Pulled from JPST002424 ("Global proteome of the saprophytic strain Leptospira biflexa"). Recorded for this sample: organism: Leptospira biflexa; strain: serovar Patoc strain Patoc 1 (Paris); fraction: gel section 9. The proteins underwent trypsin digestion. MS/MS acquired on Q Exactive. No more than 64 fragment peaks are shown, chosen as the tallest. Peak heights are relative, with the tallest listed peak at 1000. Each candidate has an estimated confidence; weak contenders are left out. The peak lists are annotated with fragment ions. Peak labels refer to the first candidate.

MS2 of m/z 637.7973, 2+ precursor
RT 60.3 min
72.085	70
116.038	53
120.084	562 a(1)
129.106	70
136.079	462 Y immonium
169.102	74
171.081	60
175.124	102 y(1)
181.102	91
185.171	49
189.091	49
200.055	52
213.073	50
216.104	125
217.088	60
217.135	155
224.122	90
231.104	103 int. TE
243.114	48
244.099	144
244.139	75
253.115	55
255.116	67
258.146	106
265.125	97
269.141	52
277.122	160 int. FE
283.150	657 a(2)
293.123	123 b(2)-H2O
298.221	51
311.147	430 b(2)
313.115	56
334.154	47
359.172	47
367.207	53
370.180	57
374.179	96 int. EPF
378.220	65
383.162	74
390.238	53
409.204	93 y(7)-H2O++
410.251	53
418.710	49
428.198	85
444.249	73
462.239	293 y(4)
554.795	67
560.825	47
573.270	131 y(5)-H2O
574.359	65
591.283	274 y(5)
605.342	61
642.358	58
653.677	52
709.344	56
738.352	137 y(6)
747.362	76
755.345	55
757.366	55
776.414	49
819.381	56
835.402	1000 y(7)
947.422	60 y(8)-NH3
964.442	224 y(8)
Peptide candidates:
1. FYEPFEGTER, 0.99
Elemental formula: C59H79N13O19
Monoisotopic mass: 1273.5615 Da
Explained intensity: 61%
Bonds covered: 6 of 9
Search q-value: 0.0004
Neutral mass: 1273.580 Da